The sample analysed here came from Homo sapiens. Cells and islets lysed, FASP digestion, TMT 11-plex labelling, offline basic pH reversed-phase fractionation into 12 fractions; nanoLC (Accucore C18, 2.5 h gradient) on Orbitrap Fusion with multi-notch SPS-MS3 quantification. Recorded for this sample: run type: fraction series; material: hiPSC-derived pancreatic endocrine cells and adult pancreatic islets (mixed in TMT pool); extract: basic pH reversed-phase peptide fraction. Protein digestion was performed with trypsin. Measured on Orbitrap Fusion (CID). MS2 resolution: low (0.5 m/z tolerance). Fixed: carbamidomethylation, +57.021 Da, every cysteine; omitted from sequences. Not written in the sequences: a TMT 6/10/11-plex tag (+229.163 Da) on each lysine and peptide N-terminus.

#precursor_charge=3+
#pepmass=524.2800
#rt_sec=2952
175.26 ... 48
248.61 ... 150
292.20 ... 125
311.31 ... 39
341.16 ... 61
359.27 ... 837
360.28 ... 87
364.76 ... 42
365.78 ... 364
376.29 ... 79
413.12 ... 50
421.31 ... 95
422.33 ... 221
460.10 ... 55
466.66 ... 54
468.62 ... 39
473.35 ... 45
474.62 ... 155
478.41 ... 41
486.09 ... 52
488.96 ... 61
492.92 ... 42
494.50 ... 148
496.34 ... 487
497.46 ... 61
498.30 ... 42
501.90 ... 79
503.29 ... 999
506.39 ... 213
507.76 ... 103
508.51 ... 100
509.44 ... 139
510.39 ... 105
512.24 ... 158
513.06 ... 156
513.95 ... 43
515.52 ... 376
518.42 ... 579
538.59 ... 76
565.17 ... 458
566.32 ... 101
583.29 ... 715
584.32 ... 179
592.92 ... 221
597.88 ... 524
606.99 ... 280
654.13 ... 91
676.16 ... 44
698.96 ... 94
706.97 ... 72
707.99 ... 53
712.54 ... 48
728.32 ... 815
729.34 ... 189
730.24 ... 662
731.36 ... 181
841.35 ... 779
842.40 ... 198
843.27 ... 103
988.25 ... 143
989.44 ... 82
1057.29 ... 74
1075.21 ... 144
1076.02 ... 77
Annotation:
  175.26 y1 +R
  359.27 y3 +PS
  496.34 y4 +H
  248.61 y4++
  583.29 y5 +S
  292.20 y5++
  730.24 y6 +F
  365.78 y6++
  422.33 y7++ +L
  565.17 b3 +TYA
  728.32 b4 +Y
  841.35 b5 +L
  421.31 b5++
  606.99 b8++ +FSH
  698.96 b10++ +PS
  341.16 y3-H2O
  597.88 b8-H2O++
  518.42 precursor-H2O+++
  360.28 y3 13C
  497.46 y4 13C
  566.32 b3 13C
  584.32 y5 13C
  729.34 b4 13C
  731.36 y6 13C
  842.40 b5 13C
Putative IDs:
1. TYAYLFSHPSR	secure, 99%
Modified residues: only the fixed ones | Theoretical neutral mass: 1569.8143 Da | Precursor error: +2.5 ppm | Explained intensity: 64% | Bond coverage: 7 of 10 | Species: Homo sapiens | Order not shown by the fragments: T1-A3, P9-S10